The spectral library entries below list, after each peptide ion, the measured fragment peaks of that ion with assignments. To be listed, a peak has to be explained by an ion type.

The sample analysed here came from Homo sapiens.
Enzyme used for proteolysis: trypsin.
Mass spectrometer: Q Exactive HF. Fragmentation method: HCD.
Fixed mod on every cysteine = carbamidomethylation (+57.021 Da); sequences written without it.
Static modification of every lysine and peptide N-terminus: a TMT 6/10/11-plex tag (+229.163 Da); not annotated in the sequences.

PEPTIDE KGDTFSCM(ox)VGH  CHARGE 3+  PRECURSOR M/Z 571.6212
(110.072 : 1000) = imm(H) | (120.081 : 58) = imm(F) | (156.077 : 965) = y1 | (195.088 : 102) = y2-H2O | (213.098 : 498) = y2 |
(230.170 : 126) = whole tag | (312.167 : 62) = y3 | (380.242 : 161) = b3^2+ | (550.289 : 182) = parent-CH4SO^3+ | (627.833 : 136) = b7^2+ |
(701.349 : 82) = b8^2+
ID confidence: confident